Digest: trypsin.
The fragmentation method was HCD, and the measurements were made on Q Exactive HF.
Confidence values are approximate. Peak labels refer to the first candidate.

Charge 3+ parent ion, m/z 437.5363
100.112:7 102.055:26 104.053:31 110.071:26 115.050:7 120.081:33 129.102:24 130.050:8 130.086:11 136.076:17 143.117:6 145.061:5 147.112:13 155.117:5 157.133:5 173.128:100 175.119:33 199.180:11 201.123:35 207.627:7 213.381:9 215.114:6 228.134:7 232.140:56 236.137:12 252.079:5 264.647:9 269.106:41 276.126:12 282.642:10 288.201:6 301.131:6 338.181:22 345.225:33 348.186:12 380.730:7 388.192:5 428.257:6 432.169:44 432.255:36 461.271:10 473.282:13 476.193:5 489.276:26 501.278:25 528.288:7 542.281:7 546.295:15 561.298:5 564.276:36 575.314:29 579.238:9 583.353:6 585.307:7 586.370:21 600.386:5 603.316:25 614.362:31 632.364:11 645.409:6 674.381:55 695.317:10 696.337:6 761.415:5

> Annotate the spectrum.
175.119: y1 +R, 232.140: y2 +G, 345.225: y3 +I, 432.255: y4 +S, 489.276: y5 +G, 546.295: y6 +G, 603.316: y7 +G, 269.106: b2 +MH, 432.169: b3 +Y, 579.238: b4 +F, 215.114: y2-17, 207.627: y4-18^2, 236.137: y5-18^2, 528.288: y6-18, 264.647: y6-18^2, 585.307: y7-18, 115.050: internal-GG, 145.061: internal-GS, 173.128: internal-SI-28, 201.123: internal-SI, 301.131: internal-HY, 102.055: E immonium, 104.053: M immonium, 110.071: H immonium, 120.081: F immonium, 136.076: Y immonium

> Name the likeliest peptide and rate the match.
MHYFEGGGSIGR
Estimated confidence: confident
Likely co-fragmented peptide: RSSGIIMPEYR (3+), giving 338.181: y2, 388.192: b4, 501.278: b5, 564.276: y4, 614.362: b6, 695.317: y5